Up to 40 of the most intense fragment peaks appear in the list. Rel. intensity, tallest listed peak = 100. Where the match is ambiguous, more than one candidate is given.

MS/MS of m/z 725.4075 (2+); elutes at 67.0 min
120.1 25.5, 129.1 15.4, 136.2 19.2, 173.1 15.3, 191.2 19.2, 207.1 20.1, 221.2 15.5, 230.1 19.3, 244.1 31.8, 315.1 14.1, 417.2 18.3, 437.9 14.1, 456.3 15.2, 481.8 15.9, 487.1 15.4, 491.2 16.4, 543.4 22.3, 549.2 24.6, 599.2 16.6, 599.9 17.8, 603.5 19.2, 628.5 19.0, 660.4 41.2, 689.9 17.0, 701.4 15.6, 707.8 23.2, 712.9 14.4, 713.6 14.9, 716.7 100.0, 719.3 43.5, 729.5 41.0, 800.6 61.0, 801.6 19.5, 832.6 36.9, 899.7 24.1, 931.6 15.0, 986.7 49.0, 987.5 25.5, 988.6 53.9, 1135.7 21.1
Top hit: TAAAFGVTAIVTTAR - confident
Mods: none
Calculated mass: 1448.7987 Da
Precursor error: +1.2 ppm
Precursor neutral mass: 1448.800 Da
Peaks accounted for: 716.7 (p-18(2+)); 988.6 (y10); 719.3 (b8); 660.4 (y6); 832.6 (y8); 244.1 (b3); 120.1 (imm(F)); 1135.7 (y11); 491.2 (a6); 701.4 (b8-18); 173.1 (b2); 931.6 (y9); 315.1 (b4)

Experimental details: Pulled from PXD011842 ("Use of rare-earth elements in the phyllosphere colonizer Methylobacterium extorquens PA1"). This sample is of Methylorubrum extorquens PA1 origin. The sample was digested using trypsin. MS instrument: Orbitrap Fusion | fragmentation: HCD. Expect fragment mass errors of up to 0.5 m/z.